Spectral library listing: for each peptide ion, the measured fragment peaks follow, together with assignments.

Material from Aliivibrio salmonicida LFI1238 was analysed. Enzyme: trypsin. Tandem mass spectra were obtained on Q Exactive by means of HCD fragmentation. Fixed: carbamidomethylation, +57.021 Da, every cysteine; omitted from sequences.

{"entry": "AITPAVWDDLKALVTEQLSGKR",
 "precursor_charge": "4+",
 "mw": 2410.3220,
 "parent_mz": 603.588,
 "productMz": [169.097, 171.113, 175.119, 185.128, 185.165, 197.129, 199.108, 201.123, 213.160, 215.139, 223.107, 224.138, 235.108, 240.170, 241.154, 242.186, 252.134, 268.165, 270.145, 286.176, 336.193, 341.218, 360.235, 369.213, 400.114, 412.291, 417.140, 447.267, 459.753, 509.289, 532.296, 532.547, 542.332, 560.351, 569.272, 601.348, 620.337, 653.363, 659.338, 665.396, 665.899, 671.386, 684.298, 688.409, 709.391, 709.727, 721.937, 743.408, 779.951, 797.381, 817.453, 836.966, 901.474, 918.500, 921.494, 930.004, 941.513, 979.539, 1015.055, 1015.559, 1017.569, 1130.652, 1201.691, 1329.784],
 "int": [792, 250, 378, 1000, 75, 71, 237, 111, 89, 109, 90, 76, 108, 85, 77, 78, 116, 426, 406, 286, 77, 121, 200, 118, 101, 82, 170, 725, 116, 104, 83, 129, 129, 469, 102, 184, 90, 87, 88, 112, 154, 87, 112, 443, 102, 146, 139, 70, 83, 77, 303, 190, 73, 765, 101, 430, 90, 150, 118, 164, 395, 269, 390, 94],
 "ann": ["internal PA", "internal AV", "y1", "b2", "internal LV-CO", "internal IT-H2O", "internal TP", "internal VT", "internal LV", "internal IT", "", "y4 2+", "", "", "", "internal LK", "internal TPA-H2O", "b3-H2O", "internal TPA", "b3", "y6-NH3 2+", "", "y3", "internal TPAV", "", "internal KALV", "internal WDD", "y4", "y8 2+", "y9 2+", "y19 4+", "y19 4+ iso1", "", "y5", "internal PAVWD", "y11 2+", "y16 3+", "y17 3+", "", "y12 2+", "y12 2+ iso1", "y6-NH3", "internal PAVWDD", "y6", "y19 3+", "y19 3+ iso1", "y13 2+", "", "", "", "y7", "y15 2+", "y8-NH3", "y8", "y16-NH3 2+", "y16 2+", "", "y17 2+", "y18 2+", "y18 2+ iso1", "y9", "y10", "y11", "y12"]}
How sure: 99%

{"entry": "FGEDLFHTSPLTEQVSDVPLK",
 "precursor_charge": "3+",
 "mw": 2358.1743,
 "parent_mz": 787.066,
 "productMz": [173.128, 175.119, 177.102, 183.076, 183.113, 183.149, 187.071, 197.128, 200.103, 200.139, 201.123, 203.103, 205.097, 211.144, 213.087, 215.139, 217.082, 228.134, 231.097, 239.114, 240.098, 243.134, 246.127, 258.108, 260.197, 285.134, 294.181, 302.098, 302.134, 312.191, 330.165, 334.139, 339.166, 339.239, 357.249, 359.156, 399.187, 434.251, 449.166, 456.318, 571.345, 608.804, 616.330, 658.376, 664.319, 757.445, 762.451, 817.492, 846.377, 868.479, 885.503, 947.425, 998.435, 1014.547, 1016.447, 1034.457, 1115.596, 1117.623, 1203.634, 1244.594, 1316.720, 1327.624, 1474.687, 1475.689],
 "int": [79, 45, 63, 66, 62, 237, 48, 46, 77, 42, 70, 78, 138, 180, 38, 49, 57, 37, 126, 39, 103, 42, 39, 52, 102, 53, 98, 58, 71, 45, 47, 53, 40, 55, 1000, 78, 45, 43, 66, 315, 69, 44, 36, 389, 38, 268, 44, 42, 67, 100, 125, 56, 37, 90, 123, 180, 105, 38, 79, 112, 73, 52, 37, 44],
 "ann": ["", "", "a2", "", "", "internal PL-CO", "internal GE", "internal VP", "", "internal QV-CO", "", "internal TE-CO", "b2", "internal PL", "internal TE-H2O", "internal LT", "", "internal QV", "internal TE", "internal HT", "internal EQ-H2O", "", "", "internal EQ", "y2", "internal FH", "internal PLT-H2O", "internal GED", "internal VSD", "internal PLT", "", "b3", "", "y3-H2O", "y3", "internal TEQ", "internal SDVP", "y8-H2O 2+", "b4", "y4", "y5", "", "", "y6", "b12-H2O 2+", "y7", "", "", "b7", "y8-NH3", "y8", "b8", "", "y9", "b9-H2O", "b9", "y10", "", "", "b11", "", "b12-H2O", "b13", "b13 iso1"]}
How sure: 99%